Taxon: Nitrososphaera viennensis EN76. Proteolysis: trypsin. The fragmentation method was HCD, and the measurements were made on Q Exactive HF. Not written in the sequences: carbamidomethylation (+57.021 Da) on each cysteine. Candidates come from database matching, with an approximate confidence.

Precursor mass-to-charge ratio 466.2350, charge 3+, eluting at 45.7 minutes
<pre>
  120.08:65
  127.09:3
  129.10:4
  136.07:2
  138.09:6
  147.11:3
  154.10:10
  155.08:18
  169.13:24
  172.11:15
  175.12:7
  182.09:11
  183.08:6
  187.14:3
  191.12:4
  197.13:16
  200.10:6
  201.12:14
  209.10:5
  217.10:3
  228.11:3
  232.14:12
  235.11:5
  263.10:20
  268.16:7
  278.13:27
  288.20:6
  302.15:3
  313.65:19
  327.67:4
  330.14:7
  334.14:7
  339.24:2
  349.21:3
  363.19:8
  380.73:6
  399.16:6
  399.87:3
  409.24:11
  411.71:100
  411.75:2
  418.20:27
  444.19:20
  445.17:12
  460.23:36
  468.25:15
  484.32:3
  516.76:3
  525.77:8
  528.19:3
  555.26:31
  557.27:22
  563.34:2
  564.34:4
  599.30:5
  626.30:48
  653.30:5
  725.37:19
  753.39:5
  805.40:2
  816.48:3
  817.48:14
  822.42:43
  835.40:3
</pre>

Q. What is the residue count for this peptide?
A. Length: 13 residues.

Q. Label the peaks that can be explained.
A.
m/z 175.12: y_1 +R
m/z 232.14: y_2 +G
m/z 418.20: y_4 +GE
m/z 555.26: y_5 +H
m/z 278.13: y_5++
m/z 626.30: y_6 +A
m/z 313.65: y_6++
m/z 725.37: y_7 +V
m/z 363.19: y_7++
m/z 822.42: y_8 +P
m/z 411.71: y_8++
m/z 468.25: y_9++ +I
m/z 525.77: y_10++ +D
m/z 599.30: y_11++ +F
m/z 399.87: y_11+++
m/z 200.10: b_2 +QA
m/z 805.40: y_8-NH3
m/z 516.76: y_10-H2O++
m/z 182.09: b_2-H2O
m/z 183.08: b_2-NH3
m/z 330.14: b_3-NH3
m/z 444.19: b_4-H2O
m/z 445.17: b_4-NH3
m/z 557.27: b_5-H2O
m/z 753.39: b_7-H2O
m/z 172.11: a_2
m/z 460.23: precursor-H2O+++
m/z 169.13: int PV-CO
m/z 197.13: int PV
m/z 209.10: int AH
m/z 235.11: int FD-CO
m/z 263.10: int FD
m/z 268.16: int PVA
m/z 334.14: int AFD
m/z 120.08: Imm-F

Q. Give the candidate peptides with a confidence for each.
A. QAFDIPVAHGEGR
Posterior probability: 99%